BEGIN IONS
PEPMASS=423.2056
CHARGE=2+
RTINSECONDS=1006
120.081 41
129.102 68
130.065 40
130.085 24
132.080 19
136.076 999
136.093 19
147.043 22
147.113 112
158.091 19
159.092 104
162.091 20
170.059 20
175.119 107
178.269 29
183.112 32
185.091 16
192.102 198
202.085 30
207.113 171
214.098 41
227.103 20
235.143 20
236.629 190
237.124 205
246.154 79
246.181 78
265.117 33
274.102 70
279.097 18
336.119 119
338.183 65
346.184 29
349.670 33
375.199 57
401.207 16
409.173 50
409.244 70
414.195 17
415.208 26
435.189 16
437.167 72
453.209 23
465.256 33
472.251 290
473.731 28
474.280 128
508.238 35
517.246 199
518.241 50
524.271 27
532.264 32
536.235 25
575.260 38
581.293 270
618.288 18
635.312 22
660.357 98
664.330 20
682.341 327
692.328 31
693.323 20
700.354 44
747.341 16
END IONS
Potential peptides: {"YTGDYVK": 0.99}
Modifications: none
Calculated mass: 844.3967 Da
Protein match: Radial spoke head 1 homolog (Rsph1, Q8VIG3)
Position in protein: 67-73
Precursor neutral mass: 844.397 Da
Order not fixed by the main ion series: none
Peak assignments: y1-H2O = 129.102; y1-NH3 = 130.085; imm Y = 136.076; y1 = 147.113; a2 = 237.124; y2 = 246.181; b2 = 265.117; int. TGD = 274.102; int. DY = 279.097; int. GDY = 336.119; a4 = 409.173; y3 = 409.244; int. GDYV = 435.189; b4 = 437.167; y4 = 524.271; y5 = 581.293; y6-H2O = 664.330; y6 = 682.341

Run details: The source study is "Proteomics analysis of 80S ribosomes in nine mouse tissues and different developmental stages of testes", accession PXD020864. The sample was sourced from Mus musculus. Sample conditions: material: testis; time: 4 weeks postnatal; extract: 80S ribosome (monosome) proteins. Peptides were produced with trypsin as the protease. MS/MS on Orbitrap Fusion Lumos, fragmentation by HCD.